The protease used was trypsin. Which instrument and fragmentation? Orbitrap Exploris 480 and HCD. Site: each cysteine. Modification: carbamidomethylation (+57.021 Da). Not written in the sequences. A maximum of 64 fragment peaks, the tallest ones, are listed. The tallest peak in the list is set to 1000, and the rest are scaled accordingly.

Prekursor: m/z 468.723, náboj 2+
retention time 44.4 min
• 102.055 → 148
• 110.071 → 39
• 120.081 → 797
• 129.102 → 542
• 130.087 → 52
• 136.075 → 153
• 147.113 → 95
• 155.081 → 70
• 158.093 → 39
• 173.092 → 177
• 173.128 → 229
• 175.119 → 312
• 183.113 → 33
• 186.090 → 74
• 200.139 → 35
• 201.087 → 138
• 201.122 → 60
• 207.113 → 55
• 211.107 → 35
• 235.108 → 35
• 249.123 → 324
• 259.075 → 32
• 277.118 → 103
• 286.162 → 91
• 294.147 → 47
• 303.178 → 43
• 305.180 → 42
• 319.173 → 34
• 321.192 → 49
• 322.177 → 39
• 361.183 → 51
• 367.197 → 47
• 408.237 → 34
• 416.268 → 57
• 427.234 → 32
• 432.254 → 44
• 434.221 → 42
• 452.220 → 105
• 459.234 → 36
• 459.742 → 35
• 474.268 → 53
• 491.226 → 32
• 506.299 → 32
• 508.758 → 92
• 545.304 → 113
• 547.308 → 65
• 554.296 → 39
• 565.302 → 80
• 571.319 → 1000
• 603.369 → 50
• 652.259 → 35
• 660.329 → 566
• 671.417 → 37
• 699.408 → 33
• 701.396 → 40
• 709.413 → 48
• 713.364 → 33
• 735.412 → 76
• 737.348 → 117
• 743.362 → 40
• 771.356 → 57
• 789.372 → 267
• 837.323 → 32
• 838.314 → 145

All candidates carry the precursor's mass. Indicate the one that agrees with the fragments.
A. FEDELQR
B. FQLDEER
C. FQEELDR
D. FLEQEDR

Answer: A, FEDELQR.

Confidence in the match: high, 99%
Matched peaks: 120.081 = Imm-F, 660.329 = y5, 249.123 = a2, 175.119 = y1, 789.372 = y6, 102.055 = Imm-E, 545.304 = y4, 277.118 = b2, 771.356 = y6-18, 303.178 = y2, 158.093 = y1-17